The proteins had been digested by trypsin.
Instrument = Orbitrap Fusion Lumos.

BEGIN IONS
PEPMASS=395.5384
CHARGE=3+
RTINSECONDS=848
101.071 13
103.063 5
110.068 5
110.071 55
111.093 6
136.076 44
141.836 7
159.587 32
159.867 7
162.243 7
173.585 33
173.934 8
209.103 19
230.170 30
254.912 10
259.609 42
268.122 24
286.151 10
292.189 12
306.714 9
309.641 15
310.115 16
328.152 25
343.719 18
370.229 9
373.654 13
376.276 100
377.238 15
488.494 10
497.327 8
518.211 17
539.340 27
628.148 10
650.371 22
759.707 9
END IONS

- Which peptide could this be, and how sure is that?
  HAHGDQYK[TMT6plex]
How sure: secure, 99%
Alternatives: -

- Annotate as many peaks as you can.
  376.276 y1 +K[TMT6plex], 539.340 y2 +Y, 209.103 b2 +HA, 173.585 b3++ +H, 518.211 b5 +GD, 259.609 b5++, 650.371 y3-NH3, 328.152 b3-H2O, 310.115 int. HGD, 101.071 immonium Q, 110.071 immonium H, 136.076 immonium Y, 230.170 tag ion